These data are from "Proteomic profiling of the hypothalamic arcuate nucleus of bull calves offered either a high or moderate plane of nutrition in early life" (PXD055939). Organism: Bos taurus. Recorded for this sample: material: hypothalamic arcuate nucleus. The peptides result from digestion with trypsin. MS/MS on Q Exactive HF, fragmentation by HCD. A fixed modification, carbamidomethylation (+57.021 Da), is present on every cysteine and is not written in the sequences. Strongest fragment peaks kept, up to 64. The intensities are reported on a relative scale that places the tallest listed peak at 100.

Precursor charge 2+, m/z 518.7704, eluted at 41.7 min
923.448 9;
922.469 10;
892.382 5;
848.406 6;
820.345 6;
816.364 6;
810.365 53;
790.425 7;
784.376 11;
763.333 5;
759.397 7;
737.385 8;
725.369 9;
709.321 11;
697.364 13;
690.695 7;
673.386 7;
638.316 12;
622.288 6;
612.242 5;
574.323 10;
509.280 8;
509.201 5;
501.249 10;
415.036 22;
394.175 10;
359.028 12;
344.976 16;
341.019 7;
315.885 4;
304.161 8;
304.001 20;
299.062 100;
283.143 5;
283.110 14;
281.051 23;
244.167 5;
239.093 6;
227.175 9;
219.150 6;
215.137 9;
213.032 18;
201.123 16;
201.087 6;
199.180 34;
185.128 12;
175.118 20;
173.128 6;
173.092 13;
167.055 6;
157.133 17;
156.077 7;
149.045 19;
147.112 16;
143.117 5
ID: LLTSLDCSK, probability 99%
Monoisotopic mass: 1035.5270 Da | Mass error: -0.8 ppm | Explained intensity: 22% | Source protein: BTB/POZ domain-containing protein KCTD4 (KCTD4, A6H6X4) | Protein positions: 238-246 | Precursor neutral mass: 1035.526 Da | Order not fixed by the main ion series: C7-S8
Peak labels: 147.112 = y1, 394.175 = y3, 509.201 = y4, 622.288 = y5, 709.321 = y6, 810.365 = y7, 923.448 = y8, 227.175 = b2, 199.180 = a2